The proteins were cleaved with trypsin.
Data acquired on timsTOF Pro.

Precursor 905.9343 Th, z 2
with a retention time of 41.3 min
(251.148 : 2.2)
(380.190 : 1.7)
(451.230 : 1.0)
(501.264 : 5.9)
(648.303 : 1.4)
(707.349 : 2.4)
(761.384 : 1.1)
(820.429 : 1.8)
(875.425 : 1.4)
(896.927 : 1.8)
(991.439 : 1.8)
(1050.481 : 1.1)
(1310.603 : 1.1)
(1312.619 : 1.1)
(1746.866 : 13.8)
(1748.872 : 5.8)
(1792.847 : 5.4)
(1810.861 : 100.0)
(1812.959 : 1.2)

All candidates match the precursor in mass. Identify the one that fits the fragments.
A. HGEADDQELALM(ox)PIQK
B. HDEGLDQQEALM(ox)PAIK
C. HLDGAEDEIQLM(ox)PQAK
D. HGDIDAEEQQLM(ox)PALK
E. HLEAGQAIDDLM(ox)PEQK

Select E (HLEAGQAIDDLM(ox)PEQK). b and y ions matched: 0 for A, 0 for B, 1 for C, 0 for D and 11 for E.

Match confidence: high, 99%
Labelled peaks: 1810.861 = p, 501.264 = y(4), 707.349 = b(7), 251.148 = b(2), 820.429 = b(8), 896.927 = p-H2O++, 991.439 = y(8), 380.190 = b(3), 648.303 = y(5), 761.384 = y(6), 1310.603 = b(12), 1050.481 = b(10), 451.230 = b(4)